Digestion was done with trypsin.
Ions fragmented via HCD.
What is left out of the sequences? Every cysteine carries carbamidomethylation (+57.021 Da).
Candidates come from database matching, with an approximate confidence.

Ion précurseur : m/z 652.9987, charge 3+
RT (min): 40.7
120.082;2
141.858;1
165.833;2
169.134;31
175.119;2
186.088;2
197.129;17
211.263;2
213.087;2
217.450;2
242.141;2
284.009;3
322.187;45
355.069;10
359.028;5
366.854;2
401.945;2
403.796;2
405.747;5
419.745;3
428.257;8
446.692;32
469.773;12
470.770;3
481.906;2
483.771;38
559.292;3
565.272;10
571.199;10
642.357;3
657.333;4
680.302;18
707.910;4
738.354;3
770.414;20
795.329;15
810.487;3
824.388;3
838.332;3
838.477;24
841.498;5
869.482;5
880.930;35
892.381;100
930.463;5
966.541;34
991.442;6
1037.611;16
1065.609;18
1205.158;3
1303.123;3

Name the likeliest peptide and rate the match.
  PVLGRESVQVPDDQDFR, 0.99

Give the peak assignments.
y1 175.119
y2 322.187
y4 565.272
y5 680.302
y6 795.329
y7 892.381
y7(2+) 446.692
y8 991.442
y14(2+) 824.388
y15(2+) 880.930
y16(2+) 930.463
b2 197.129
b8 838.477
b8(2+) 419.745
b9 966.541
b9(2+) 483.771
b10 1065.609
a2 169.134
a8 810.487
a10 1037.611
int PD 213.087
int PDDQD 571.199
imm(F) 120.082

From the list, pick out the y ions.
y1, y2, y4, y5, y6, y7, y8, y14, y15 and y16.